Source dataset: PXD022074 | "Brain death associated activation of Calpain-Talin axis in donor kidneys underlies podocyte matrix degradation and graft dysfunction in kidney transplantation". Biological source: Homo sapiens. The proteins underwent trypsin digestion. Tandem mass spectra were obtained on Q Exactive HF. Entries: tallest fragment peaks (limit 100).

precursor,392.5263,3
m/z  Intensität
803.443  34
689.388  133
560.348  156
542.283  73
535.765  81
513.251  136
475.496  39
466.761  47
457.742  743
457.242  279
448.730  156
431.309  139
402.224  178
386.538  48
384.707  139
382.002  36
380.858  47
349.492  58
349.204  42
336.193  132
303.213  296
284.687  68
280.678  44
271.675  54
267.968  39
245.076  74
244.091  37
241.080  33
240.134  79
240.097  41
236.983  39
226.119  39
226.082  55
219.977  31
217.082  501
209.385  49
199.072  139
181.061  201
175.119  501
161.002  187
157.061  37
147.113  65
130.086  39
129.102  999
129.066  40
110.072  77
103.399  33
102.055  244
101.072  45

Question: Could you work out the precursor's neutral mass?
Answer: 1174.557 Da, obtained as 3 × (m/z − 1.00728).

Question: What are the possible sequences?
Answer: DEQNEEKKR
Probability: 0.99

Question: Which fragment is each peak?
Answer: 101.072 (imm. Q); 102.055 (imm. E); 175.119 (y1); 217.082 (a2); 226.082 (internal NE-H2O); 244.091 (internal NE); 245.076 (b2); 271.675 (y4-H2O²⁺); 280.678 (y4²⁺); 303.213 (y2); 336.193 (y5-H2O²⁺); 402.224 (y6²⁺); 431.309 (y3); 457.242 (y7-H2O²⁺); 457.742 (y7-NH3²⁺); 560.348 (y4); 689.388 (y5); 803.443 (y6)

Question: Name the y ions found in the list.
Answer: y1, y2, y3, y4, y5 and y6.

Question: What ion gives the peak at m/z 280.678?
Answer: mz=280.678; ion=y4²⁺; description=the last 4 residues (EKKR), charge 2+

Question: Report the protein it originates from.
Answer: Myosin-10 (MYH10, P35580), residues 1584 to 1592.

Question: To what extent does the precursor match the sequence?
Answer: Expected m/z 392.5266; deviation -0.6 ppm.